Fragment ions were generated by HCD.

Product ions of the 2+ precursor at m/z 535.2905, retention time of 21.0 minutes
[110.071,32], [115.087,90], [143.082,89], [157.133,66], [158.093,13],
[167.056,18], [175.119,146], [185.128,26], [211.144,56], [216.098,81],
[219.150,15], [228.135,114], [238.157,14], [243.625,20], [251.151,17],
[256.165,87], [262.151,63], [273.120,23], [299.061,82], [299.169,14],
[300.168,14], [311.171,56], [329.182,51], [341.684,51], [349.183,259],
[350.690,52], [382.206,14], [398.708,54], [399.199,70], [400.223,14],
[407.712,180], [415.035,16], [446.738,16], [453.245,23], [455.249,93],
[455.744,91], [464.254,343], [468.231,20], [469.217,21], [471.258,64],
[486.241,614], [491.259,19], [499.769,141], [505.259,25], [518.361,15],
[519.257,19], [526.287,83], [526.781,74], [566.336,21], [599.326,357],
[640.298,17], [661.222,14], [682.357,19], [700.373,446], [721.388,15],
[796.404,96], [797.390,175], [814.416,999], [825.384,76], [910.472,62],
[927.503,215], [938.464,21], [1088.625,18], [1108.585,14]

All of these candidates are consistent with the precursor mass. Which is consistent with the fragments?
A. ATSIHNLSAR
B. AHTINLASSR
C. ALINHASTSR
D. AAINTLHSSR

D, i.e. AAINTLHSSR. Matched b and y ion counts: 2 for A, 5 for B, 4 for C and 16 for D.

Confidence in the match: very high, 99%
Peak assignments: imm H at 110.071 | a2 at 115.087 | b2 at 143.082 | int(AI-28) at 157.133 | y1-17 at 158.093 | y1 at 175.119 | int(AI) at 185.128 | int(NT) at 216.098 | int(IN) at 228.135 | b3-18 at 238.157 | int(LH) at 251.151 | b3 at 256.165 | y2 at 262.151 | int(AIN) at 299.169 | y5^2 at 300.168 | int(INT-18) at 311.171 | int(INT) at 329.182 | y6-18^2 at 341.684 | y3 at 349.183 | y6^2 at 350.690 | y7-18^2 at 398.708 | y7-17^2 at 399.199 | y7^2 at 407.712 | b5-18 at 453.245 | y8-18^2 at 455.249 | y8-17^2 at 455.744 | y8^2 at 464.254 | y4-18 at 468.231 | y4-17 at 469.217 | b5 at 471.258 | y4 at 486.241 | y9-17^2 at 491.259 | y9^2 at 499.769 | precursor-18^2 at 526.287 | precursor-17^2 at 526.781 | y5 at 599.326 | y6-18 at 682.357 | y6 at 700.373 | y7-18 at 796.404 | y7-17 at 797.390 | y7 at 814.416 | y8-17 at 910.472 | y8 at 927.503